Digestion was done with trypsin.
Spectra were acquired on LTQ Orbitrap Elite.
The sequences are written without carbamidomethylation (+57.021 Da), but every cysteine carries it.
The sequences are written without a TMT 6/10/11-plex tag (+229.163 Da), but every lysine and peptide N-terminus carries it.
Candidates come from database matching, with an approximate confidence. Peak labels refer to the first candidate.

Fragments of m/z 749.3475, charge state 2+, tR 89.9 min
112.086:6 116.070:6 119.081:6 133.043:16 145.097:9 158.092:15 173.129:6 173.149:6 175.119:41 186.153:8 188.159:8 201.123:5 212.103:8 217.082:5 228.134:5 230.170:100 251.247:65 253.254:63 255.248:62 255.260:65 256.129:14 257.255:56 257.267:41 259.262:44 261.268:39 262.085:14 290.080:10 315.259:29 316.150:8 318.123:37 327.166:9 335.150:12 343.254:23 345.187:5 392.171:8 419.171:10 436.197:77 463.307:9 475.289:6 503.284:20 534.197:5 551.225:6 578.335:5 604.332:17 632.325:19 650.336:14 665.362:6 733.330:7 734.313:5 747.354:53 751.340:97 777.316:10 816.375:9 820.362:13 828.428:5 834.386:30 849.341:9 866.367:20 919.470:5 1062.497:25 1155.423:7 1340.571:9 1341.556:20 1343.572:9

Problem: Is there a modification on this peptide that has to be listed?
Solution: Yes, specifically deamidation on N4.

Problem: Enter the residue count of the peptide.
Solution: A total of 10 residues.

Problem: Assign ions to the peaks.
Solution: 175.119 is y1 +R; 335.150 is y2 +C; 436.197 is y3 +T; 551.225 is y4 +D; 751.340 is y6 +SL; 866.367 is y7 +N(deam); 343.254 is b1 +L; 503.284 is b2 +C; 632.325 is b3 +E; 747.354 is b4 +N(deam); 834.386 is b5 +S; 1062.497 is b7 +LD; 158.092 is y1-NH3; 318.123 is y2-NH3; 419.171 is y3-NH3; 534.197 is y4-NH3; 733.330 is y6-H2O; 734.313 is y6-NH3; 849.341 is y7-NH3; 816.375 is b5-H2O; 315.259 is a1; 475.289 is a2; 604.332 is a3; 173.129 is int(SL-CO); 201.123 is int(SL); 217.082 is int(DT); 262.085 is int(TC); 290.080 is int(CE); 316.150 is int(N(deam)SL); 112.086 is immonium R-NH3; 133.043 is immonium C(cam); 230.170 is cleaved tag

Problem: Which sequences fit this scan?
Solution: LCEN(deam)SLDTCR (0.99)